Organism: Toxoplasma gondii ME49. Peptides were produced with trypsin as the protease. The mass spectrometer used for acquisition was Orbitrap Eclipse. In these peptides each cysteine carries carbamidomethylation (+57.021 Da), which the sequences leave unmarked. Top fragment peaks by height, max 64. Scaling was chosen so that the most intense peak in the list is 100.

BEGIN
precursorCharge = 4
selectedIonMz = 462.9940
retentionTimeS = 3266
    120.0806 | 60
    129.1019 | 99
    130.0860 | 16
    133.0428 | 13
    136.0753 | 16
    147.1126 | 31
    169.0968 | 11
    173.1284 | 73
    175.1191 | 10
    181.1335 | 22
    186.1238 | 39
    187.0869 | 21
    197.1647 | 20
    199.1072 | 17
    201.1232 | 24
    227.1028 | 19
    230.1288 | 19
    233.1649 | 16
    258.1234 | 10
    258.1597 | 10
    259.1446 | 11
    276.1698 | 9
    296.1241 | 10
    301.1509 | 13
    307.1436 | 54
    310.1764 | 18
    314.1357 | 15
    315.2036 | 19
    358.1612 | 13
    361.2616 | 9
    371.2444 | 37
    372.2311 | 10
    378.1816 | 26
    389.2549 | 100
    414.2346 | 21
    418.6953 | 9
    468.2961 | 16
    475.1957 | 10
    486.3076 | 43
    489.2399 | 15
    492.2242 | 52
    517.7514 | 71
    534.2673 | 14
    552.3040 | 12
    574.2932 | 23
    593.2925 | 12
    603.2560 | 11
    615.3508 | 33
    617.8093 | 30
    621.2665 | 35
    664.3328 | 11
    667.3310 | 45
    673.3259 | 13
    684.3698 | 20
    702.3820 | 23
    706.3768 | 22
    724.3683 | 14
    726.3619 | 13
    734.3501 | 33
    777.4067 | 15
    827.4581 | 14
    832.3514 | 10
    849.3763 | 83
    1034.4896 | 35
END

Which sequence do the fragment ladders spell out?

The precursor is at m/z 462.9940, its charge is 4+, and its neutral mass is 1847.947 Da.

The y ladder begins at 19.018 (water plus a proton) and is read from the C-terminus:
y1 147.1126: +128.0948 = K
y2 307.1436: +160.0310 = C(+57.02)
y3 378.1816: +71.0380 = A
y4 492.2242: +114.0426 = N
y5 621.2665: +129.0423 = E
y6 734.3501: +113.0836 = L/I
y7 849.3763: +115.0262 = D
y9 1034.4896: +185.1133 = perhaps G + K (order unknown)
Step from the last y ion to MH+: 814.46 = a gap that this step does not resolve

b ladder, read from the N-terminal end, beginning with a proton (1.007):
b2 276.1698: +275.1625 = perhaps F + K (order unknown)
b3 389.2549: +113.0851 = L/I
b4 486.3076: +97.0527 = P
b5 615.3508: +129.0432 = E
b6 702.3820: +87.0312 = S

b 702.3820 plus y 1034.4896 differs from the neutral mass plus two protons by 113.09 = L/I

Result: [275.1625]LPESL[185.1133]DLENACK, incomplete where a mass is shown. Each L may be isoleucine.

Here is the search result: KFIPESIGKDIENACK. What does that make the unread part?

275.1625: KF, 275.163 by calculation
185.1133: GK, 185.116 by calculation
Total: 1847.945 Da calculated, 1847.947 Da from the precursor.

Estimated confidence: almost certain
Assigned peaks:
- 389.2549: b3+
- 129.1019: y1-H2O+
- 849.3763: y7+
- 173.1284: SI-CO internal
- 517.7514: y9++
- 120.0806: imm. F
- 307.1436: y2+
- 492.2242: y4+
- 486.3076: b4+
- 186.1238: b3-H2O++
- 371.2444: b3-H2O+
- 1034.4896: y9+
- 621.2665: y5+
- 615.3508: b5+
- 734.3501: y6+
- 147.1126: y1+
- 617.8093: y11++
- 378.1816: y3+
- 201.1232: SI internal
- 574.2932: y10++
- 702.3820: b6+
- 414.2346: IGKD internal
- 684.3698: b6-H2O+
- 227.1028: PE internal
- 199.1072: PE-CO internal
- 468.2961: b4-H2O+
- 130.0860: y1-NH3+
- 314.1357: PES internal
- 489.2399: y8++
- 133.0428: imm. C(cam)
- 301.1509: GKD internal
- 358.1612: DIE internal
- 673.3259: y12-H2O++
- 259.1446: b2-NH3+
- 603.2560: y5-H2O+
- 372.2311: b3-NH3+
- 475.1957: y4-NH3+
- 258.1597: b2-H2O+
- 832.3514: y7-NH3+
- 296.1241: PES-H2O internal
- 276.1698: b2+
- 361.2616: a3+